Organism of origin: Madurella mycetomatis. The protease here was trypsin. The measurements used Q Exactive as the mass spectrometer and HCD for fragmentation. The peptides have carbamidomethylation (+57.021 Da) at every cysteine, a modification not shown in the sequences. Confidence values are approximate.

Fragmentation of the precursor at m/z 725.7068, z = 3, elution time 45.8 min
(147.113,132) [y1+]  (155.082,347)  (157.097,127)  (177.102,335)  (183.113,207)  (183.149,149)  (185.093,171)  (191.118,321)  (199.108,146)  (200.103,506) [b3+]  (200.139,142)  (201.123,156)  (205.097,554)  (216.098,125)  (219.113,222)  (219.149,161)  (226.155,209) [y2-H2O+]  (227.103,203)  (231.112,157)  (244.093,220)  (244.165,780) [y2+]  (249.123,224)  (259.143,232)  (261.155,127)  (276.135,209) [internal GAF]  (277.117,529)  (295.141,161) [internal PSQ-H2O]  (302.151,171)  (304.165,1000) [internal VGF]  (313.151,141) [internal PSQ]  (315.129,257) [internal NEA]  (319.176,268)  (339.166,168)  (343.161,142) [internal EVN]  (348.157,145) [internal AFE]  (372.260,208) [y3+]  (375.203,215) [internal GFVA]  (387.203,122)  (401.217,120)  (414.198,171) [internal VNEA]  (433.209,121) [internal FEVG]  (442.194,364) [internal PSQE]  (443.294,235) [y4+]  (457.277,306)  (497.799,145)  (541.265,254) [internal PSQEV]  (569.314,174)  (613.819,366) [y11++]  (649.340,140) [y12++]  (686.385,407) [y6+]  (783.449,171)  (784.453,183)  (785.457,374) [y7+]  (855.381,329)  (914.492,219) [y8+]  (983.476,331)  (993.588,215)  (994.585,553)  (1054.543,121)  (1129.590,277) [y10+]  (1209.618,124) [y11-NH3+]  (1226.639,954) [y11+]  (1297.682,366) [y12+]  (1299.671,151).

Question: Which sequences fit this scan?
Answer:
- AGAFEVGFVAPSQEVNEAKPK: 0.99

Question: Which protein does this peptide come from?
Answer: NADH-ubiquinone oxidoreductase 78 kDa subunit, mitochondrial (MMYC01_201397, A0A175WCI6), residues 528 to 548.